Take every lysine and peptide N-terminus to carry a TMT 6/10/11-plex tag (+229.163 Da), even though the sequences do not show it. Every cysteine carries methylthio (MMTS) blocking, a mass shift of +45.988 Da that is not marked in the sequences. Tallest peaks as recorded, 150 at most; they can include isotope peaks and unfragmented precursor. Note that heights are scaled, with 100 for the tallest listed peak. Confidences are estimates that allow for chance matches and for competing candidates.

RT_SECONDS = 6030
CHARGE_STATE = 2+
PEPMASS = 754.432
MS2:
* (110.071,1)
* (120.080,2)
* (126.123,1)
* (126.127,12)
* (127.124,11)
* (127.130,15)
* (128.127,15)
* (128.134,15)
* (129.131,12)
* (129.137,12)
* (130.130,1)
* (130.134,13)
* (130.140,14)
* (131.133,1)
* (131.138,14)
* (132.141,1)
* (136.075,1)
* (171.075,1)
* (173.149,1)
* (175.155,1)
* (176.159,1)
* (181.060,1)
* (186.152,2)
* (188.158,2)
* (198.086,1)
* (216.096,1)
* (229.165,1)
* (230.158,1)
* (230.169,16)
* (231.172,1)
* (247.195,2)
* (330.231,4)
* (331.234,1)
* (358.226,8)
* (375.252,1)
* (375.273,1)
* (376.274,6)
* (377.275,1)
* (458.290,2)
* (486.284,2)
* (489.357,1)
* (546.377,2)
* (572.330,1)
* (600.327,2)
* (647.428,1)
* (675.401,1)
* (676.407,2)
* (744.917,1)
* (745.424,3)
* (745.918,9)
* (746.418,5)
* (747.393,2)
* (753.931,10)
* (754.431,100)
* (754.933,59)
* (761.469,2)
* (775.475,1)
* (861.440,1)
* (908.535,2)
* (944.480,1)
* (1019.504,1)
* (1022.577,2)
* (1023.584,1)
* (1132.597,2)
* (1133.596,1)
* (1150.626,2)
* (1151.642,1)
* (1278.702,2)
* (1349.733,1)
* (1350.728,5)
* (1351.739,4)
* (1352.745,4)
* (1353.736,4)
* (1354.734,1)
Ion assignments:
376.27 → y1
489.36 → y2
546.38 → y3
647.43 → y4
761.47 → y5
908.54 → y6
1022.58 → y7
1150.63 → y8
358.23 → b1
486.28 → b2
600.33 → b3
747.39 → b4
861.44 → b5
1019.50 → b7
1132.60 → b8
944.48 → b6-H2O
330.23 → a1
458.29 → a2
572.33 → a3
745.42 → precursor-H2O++
745.92 → precursor-NH3++
754.43 → precursor++
198.09 → internal-NT-H2O
216.10 → internal-NT
120.08 → immonium F
230.17 → tag ion
126.12 → tag reporter
126.13 → tag reporter
127.12 → tag reporter
127.13 → tag reporter
128.13 → tag reporter
128.13 → tag reporter
129.13 → tag reporter
129.14 → tag reporter
130.13 → tag reporter
130.13 → tag reporter
130.14 → tag reporter
131.13 → tag reporter
131.14 → tag reporter
132.14 → tag reporter M+1
231.17 → tag ion M+1
331.23 → a1 M+1
377.28 → y1 M+1
746.42 → precursor-NH3++ M+1
754.93 → precursor++ M+1
1023.58 → y7 M+1
1133.60 → b8 M+1
Candidate: QQNFNTGIK, probability 0.99
PTMs: only the fixed ones | Elemental formula: C61[13C]8H112N16[15N]2O19 | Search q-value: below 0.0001 | Neutral mass: 1506.849 Da | Residues whose order the peaks leave open: none

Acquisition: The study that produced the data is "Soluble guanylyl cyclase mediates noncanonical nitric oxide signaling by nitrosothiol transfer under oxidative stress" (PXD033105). The study's record names Mus musculus and Rattus norvegicus. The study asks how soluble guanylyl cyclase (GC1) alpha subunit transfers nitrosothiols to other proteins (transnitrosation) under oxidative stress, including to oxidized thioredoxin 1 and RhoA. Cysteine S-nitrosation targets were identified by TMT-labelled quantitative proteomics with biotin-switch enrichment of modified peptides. Digestion: trypsin. Data acquired on Q Exactive HF.